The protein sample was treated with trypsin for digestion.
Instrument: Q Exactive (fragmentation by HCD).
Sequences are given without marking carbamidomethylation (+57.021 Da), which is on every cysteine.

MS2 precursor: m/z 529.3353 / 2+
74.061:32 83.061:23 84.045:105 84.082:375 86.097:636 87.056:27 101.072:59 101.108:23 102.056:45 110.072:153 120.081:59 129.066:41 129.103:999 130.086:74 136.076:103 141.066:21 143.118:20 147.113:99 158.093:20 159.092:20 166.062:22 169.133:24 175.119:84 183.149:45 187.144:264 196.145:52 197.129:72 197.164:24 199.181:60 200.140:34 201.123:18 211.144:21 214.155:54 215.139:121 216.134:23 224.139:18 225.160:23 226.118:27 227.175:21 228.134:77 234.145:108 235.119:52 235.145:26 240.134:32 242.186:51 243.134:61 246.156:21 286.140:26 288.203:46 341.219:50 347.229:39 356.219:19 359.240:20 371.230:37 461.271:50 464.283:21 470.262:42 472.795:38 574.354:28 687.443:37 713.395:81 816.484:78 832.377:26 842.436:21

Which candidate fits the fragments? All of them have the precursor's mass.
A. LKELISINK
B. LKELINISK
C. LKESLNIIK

Answer: B (LKELINISK).

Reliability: 99%
Peak identities:
84.05: imm(E-H2O)
84.08: imm(K-NH3)
86.10: imm(L/I)
87.06: imm(N)
101.11: imm(K)
102.06: imm(E)
129.10: y1-H2O
130.09: y1-NH3
147.11: y1
216.13: y2-H2O
225.16: b2-NH3
234.15: y2
242.19: b2
341.22: internal LIN
347.23: y3
356.22: b6 2+
371.23: b3
461.27: y4
464.28: y8-NH3 2+
470.26: internal ELIN
472.80: y8 2+
574.35: y5
687.44: y6
816.48: y7